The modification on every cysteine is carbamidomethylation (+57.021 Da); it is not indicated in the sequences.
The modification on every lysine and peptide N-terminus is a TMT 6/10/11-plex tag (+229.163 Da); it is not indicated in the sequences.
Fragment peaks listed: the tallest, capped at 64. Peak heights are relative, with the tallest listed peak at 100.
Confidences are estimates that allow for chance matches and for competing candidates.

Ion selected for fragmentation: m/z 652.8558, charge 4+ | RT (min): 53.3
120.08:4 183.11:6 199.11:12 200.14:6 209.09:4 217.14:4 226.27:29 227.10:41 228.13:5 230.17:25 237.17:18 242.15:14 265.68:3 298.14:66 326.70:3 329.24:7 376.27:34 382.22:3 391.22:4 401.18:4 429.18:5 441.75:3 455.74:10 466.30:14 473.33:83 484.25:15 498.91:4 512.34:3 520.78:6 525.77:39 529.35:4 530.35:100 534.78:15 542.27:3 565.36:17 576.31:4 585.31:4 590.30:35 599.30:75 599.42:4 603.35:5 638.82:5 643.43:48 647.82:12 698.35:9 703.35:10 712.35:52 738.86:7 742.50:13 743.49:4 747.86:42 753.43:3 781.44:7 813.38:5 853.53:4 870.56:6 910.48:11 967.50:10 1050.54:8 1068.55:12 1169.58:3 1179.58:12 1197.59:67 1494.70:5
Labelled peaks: 199.11 (internal-EP-CO), 200.14 (internal-QV-CO), 209.09 (internal-EP-H2O), 227.10 (internal-EP), 228.13 (internal-QV), 230.17 (whole tag), 237.17 (y2(2+)), 242.15 (internal-LQ), 265.68 (y3(2+)), 298.14 (internal-PEA), 326.70 (b4(2+)), 329.24 (b1), 376.27 (y1), 382.22 (b5-H2O(2+)), 391.22 (b5(2+)), 429.18 (internal-PEAM), 455.74 (b6(2+)), 466.30 (b2), 473.33 (y2), 512.34 (y3-H2O), 525.77 (b8-H2O(2+)), 530.35 (y3), 534.78 (b8(2+)), 565.36 (b3), 590.30 (b9-H2O(2+)), 599.30 (b9(2+)), 638.82 (b10-H2O(2+)), 643.43 (y4), 647.82 (b10(2+)), 703.35 (b11-H2O(2+)), 712.35 (b11(2+)), 738.86 (b12-H2O(2+)), 742.50 (y5), 747.86 (b12(2+)), 781.44 (b5), 813.38 (b13(2+)), 853.53 (y6-NH3), 870.56 (y6), 910.48 (b6), 967.50 (b7), 1050.54 (b8-H2O), 1068.55 (b8), 1179.58 (b9-H2O), 1197.59 (b9)
Match: VHVSEEGTEPEAMLQVLGPK [firm, 99%]
Elemental formula: C109[13C]8H192N26[15N]2O36S | Protein match: Gelsolin (GSN, P06396) | Measured neutral mass: 2607.394 Da | Order taken from the database: none

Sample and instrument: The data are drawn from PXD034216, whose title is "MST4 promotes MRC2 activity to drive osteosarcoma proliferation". Source species: Homo sapiens. Experimental condition: strain: SaOS-2; material: osteosarcoma cells; tmt mix: MST4 overexpression and empty vector control, three replicates each. Digestion enzyme: trypsin. Instrument: Orbitrap Fusion, HCD.